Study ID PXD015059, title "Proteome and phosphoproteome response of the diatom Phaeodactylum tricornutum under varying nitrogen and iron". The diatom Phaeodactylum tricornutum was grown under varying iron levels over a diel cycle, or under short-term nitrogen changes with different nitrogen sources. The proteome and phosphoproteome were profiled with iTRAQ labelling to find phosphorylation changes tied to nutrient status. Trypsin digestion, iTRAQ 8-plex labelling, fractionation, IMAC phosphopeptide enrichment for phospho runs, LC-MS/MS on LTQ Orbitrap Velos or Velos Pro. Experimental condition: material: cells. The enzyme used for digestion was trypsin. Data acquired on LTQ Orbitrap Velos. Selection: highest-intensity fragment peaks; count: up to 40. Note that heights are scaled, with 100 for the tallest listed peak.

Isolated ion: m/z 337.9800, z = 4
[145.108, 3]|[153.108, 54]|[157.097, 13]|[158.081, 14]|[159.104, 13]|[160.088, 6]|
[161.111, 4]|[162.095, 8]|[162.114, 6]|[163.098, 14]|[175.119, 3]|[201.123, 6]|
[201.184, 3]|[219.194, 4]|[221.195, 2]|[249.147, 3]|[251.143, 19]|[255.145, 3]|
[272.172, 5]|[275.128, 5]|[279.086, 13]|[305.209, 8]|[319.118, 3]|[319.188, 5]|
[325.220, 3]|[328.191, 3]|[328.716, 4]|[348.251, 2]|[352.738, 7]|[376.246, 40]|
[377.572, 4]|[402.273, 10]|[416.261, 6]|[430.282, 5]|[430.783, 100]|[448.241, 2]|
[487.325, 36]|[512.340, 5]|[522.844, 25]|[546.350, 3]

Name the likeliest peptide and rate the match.
(+304.21)-ALGVK(+304.21)PR
Estimated probability: 0.99
Next best: -

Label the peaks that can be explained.
y1 (175.119), y2 (272.172), y3++ (352.738), y4++ (402.273), y5++ (430.783), y6++ (487.325), y6+++ (325.220), b1 (376.246), b3 (546.350), y2-NH3 (255.145), a1 (348.251), internal GV (157.097), cleaved tag (305.209)

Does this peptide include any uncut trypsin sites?
Missed cleavages: none.